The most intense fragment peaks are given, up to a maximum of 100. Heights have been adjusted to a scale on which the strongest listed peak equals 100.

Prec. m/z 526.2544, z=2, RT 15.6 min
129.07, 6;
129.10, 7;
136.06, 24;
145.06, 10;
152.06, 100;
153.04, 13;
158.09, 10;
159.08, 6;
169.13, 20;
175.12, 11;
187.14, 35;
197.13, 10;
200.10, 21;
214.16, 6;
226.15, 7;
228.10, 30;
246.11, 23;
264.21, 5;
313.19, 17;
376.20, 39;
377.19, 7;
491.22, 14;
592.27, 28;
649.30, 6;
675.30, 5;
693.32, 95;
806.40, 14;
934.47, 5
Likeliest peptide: SGTITTDNSR
Reliability: 99%
Mods: none
Elemental formula: C40H70N14O19
Theoretical neutral mass: 1050.4942 Da
Intensity explained: 49%
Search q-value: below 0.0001
Measured neutral mass: 1050.494 Da
Stretches of unproven order: S1-G2, N8-S9
What each peak is: 145.06 b2, 158.09 y1-NH3, 159.08 GT internal, 175.12 y1, 228.10 b3-H2O, 246.11 b3, 376.20 y3, 491.22 y4, 592.27 y5, 693.32 y6, 806.40 y7

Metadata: The study covers Candida albicans and Proteus mirabilis HI4320. Experimental condition: strain: HI4320; medium: KBM cell culture medium; treatment: none (unconditioned medium); time: 5 h. The proteins were cleaved with trypsin. Run on Q Exactive HF.